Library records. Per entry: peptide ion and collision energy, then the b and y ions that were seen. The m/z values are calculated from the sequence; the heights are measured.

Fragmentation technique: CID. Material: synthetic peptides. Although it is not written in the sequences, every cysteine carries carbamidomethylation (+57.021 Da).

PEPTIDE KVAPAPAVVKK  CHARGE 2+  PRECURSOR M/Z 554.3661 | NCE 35
228.1707 [10] = b2+
299.2078 [17] = b3+
356.7394 [7] = y7++
374.2762 [7] = y3+
396.2605 [3] = b4+
405.2658 [24] = y8++
440.7844 [28] = y9++
467.2976 [10] = b5+
473.3446 [7] = y4+
481.3133 [14] = b10++
490.3186 [38] = y10++
641.4344 [17] = y6+
712.4716 [3] = y7+
734.4559 [14] = b8+
809.5244 [100] = y8+
833.5244 [31] = b9+
880.5615 [100] = y9+
961.6193 [41] = b10+
979.6299 [52] = y10+

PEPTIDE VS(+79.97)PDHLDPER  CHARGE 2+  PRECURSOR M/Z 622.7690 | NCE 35
175.1190 [2] = y1+
267.0740 [2] = b2+
304.1616 [1] = y2+
383.6957 [4] = y6++
401.2143 [100] = y3+
441.2092 [1] = y7++
479.1537 [2] = b4+
489.7356 [36] = y8++
516.2413 [7] = y4+
616.2126 [1] = b5+
629.3253 [2] = y5+
729.2968 [2] = b6+
766.3842 [7] = y6+
844.3237 [32] = b7+
881.4112 [1] = y7+
978.4639 [5] = y8+
1070.4191 [2] = b9+

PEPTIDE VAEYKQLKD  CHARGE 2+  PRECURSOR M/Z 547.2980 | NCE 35
171.1128 [23] = b2+
262.1397 [22] = y2+
300.1554 [20] = b3+
316.1923 [1] = y5++
375.2238 [11] = y3+
397.7240 [16] = y6++
416.7318 [2] = b7++
462.2453 [49] = y7++
463.2187 [14] = b4+
480.7793 [38] = b8++
497.7638 [94] = y8++
503.2824 [21] = y4+
591.3137 [7] = b5+
631.3774 [34] = y5+
719.3723 [20] = b6+
794.4407 [75] = y6+
832.4564 [100] = b7+
923.4833 [60] = y7+
960.5513 [2] = b8+
994.5204 [11] = y8+

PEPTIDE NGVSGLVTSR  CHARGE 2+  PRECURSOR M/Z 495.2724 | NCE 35
172.0717 [5] = b2+
262.1510 [4] = y2+
271.1401 [57] = b3+
358.1721 [8] = b4+
360.2060 [1] = y7++
363.1987 [17] = y3+
409.7402 [2] = y8++
438.2509 [2] = y9++
462.2671 [23] = y4+
528.2776 [6] = b6+
575.3511 [5] = y5+
627.3461 [6] = b7+
632.3726 [22] = y6+
719.4046 [100] = y7+
728.3937 [2] = b8+
818.4730 [6] = y8+

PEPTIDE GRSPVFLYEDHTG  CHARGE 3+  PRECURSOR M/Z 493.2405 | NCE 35
249.1452 [1] = b5++
301.1619 [1] = b3+
322.6794 [11] = b6++
361.1430 [26] = y6++
379.2214 [100] = b7++
398.2146 [2] = b4+
417.6851 [25] = y7++
429.1729 [14] = y4+
460.7531 [43] = b8++
497.2831 [2] = b5+
525.2744 [29] = b9++
558.2155 [29] = y5+
582.7878 [2] = b10++
589.2798 [1] = y10++
632.7958 [2] = y11++
644.3515 [16] = b6+
651.3173 [7] = b11++
701.8411 [4] = b12++
721.2787 [55] = y6+
757.4355 [12] = b7+
834.3629 [6] = y7+
981.4312 [2] = y8+